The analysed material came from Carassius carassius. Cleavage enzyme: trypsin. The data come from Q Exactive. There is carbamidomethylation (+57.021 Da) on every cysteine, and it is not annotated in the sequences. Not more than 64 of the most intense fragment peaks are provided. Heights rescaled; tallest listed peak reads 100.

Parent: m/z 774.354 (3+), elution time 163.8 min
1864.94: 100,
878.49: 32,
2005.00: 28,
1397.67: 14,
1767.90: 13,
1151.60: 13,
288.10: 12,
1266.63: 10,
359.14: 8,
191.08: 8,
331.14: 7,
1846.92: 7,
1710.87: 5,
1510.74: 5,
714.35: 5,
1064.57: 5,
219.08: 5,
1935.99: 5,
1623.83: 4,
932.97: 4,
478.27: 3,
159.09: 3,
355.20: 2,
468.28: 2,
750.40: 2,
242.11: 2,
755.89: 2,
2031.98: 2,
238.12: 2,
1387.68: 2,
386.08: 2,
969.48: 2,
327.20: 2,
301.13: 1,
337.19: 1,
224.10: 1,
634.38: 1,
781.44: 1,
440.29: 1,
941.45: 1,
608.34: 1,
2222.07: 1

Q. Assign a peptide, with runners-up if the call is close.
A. SMS[Phospho]APGSLLMDSWPFRPSFK
How sure: 90%
Could also be: S[Phospho]MSAPGSLLMDSWPFRPSFK (prob. 10%)
Localization is not certain.

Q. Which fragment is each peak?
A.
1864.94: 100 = y16,
878.49: 32 = y7,
2005.00: 28 = y18-H3PO4,
1397.67: 14 = y11,
1767.90: 13 = y15,
1151.60: 13 = y9,
288.10: 12 = b3-H3PO4,
1266.63: 10 = y10,
359.14: 8 = b4-H3PO4,
191.08: 8 = a2,
331.14: 7 = none,
1846.92: 7 = y16-H2O,
1710.87: 5 = y14,
1510.74: 5 = y12,
714.35: 5 = none,
1064.57: 5 = y8,
219.08: 5 = b2,
1935.99: 5 = y17,
1623.83: 4 = y13,
932.97: 4 = y16²⁺,
478.27: 3 = y4,
159.09: 3 = Imm-W,
355.20: 2 = internal PGSL,
468.28: 2 = internal PGSLL,
750.40: 2 = none,
242.11: 2 = internal PGS,
755.89: 2 = y12²⁺,
2031.98: 2 = none,
238.12: 2 = none,
1387.68: 2 = none,
386.08: 2 = b3,
969.48: 2 = none,
327.20: 2 = none,
301.13: 1 = none,
337.19: 1 = none,
224.10: 1 = internal PGS-H2O,
634.38: 1 = none,
781.44: 1 = y6,
440.29: 1 = none,
941.45: 1 = none,
608.34: 1 = none,
2222.07: 1 = none

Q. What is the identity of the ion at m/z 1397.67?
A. The ion observed at m/z 1397.67 is y11. It represents the last 11 residues (MDSWPFRPSFK), charge 1+.

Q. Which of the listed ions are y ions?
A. y4, y6, y7, y8, y9, y10, y11, y12, y13, y14, y15, y16 and y17.

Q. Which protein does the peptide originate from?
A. calcium/calmodulin-dependent protein kinase (LOC113074853, A0A6P6N4K9, Carassius auratus), residues 454 to 473 (shared; other genes: 1).

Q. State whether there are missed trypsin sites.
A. None.